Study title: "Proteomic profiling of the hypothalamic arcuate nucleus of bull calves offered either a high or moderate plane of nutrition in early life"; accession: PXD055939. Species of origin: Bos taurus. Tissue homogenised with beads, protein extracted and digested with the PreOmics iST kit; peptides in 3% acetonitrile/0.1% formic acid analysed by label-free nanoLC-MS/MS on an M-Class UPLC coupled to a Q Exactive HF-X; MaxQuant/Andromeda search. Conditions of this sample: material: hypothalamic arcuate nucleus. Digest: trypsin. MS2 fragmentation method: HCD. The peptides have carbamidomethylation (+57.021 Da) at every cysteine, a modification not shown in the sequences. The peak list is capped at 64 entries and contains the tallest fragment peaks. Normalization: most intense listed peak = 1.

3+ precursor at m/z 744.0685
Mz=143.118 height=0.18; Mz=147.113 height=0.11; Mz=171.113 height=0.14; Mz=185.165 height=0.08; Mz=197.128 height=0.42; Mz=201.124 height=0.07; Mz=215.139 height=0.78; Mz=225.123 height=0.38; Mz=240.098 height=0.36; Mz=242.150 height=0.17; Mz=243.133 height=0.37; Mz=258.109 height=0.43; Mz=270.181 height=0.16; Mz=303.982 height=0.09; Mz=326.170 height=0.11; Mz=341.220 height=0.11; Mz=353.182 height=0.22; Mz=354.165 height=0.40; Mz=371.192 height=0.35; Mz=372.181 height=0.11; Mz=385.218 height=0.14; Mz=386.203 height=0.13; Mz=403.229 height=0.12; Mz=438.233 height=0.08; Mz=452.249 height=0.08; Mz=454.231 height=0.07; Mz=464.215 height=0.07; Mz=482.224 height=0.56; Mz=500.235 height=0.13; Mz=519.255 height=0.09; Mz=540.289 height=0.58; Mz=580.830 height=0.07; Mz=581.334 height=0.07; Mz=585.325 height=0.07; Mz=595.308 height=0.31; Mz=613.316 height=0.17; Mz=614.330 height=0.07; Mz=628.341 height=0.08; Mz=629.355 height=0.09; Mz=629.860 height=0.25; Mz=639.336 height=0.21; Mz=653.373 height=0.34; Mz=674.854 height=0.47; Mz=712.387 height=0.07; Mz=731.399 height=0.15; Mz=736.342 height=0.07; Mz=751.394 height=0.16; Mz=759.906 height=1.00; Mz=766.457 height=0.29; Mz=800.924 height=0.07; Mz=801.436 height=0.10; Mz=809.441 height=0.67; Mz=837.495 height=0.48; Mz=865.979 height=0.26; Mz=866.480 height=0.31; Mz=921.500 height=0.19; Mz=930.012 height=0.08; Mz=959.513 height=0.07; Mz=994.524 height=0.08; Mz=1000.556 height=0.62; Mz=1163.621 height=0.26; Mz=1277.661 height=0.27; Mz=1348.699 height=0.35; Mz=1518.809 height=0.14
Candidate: ELEQLVGIANYYALLHQQK
Confidence: very high, 99%
PTMs: none
Molecular formula: C102H160N26O30
Calculated mass: 2229.1794 Da
Matched intensity: 86%
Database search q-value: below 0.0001
Source protein: Sodium/calcium exchanger 1 (SLC8A2, E1B7D0)
Protein positions: 331-349
Organism: Bos taurus
Precursor neutral mass: 2229.184 Da
What each peak is:
- y1, 147.11
- y3, 403.23
- y4, 540.29
- y5, 653.37
- y6, 766.46
- y7, 837.50
- y8, 1000.56
- y9, 1163.62
- y10, 1277.66
- y10++, 639.34
- y11, 1348.70
- y11++, 674.85
- y12++, 731.40
- y13, 1518.81
- y13++, 759.91
- y14++, 809.44
- y15++, 865.98
- y16++, 930.01
- y17++, 994.52
- b2, 243.13
- b4, 500.24
- b5, 613.32
- b6, 712.39
- y3-H2O, 385.22
- y3-NH3, 386.20
- y14-NH3++, 800.92
- y16-NH3++, 921.50
- b2-H2O, 225.12
- b3-H2O, 354.17
- b4-H2O, 482.22
- b5-H2O, 595.31
- b7-H2O, 751.39
- a2, 215.14
- a5, 585.33
- internal GI-CO, 143.12
- internal GI, 171.11
- internal EQ-H2O, 240.10
- internal QL, 242.15
- internal EQ, 258.11
- internal LVG, 270.18
- internal QLV, 341.22
- internal LEQ-H2O, 353.18
- internal LEQ, 371.19
- y15++ iso1, 866.48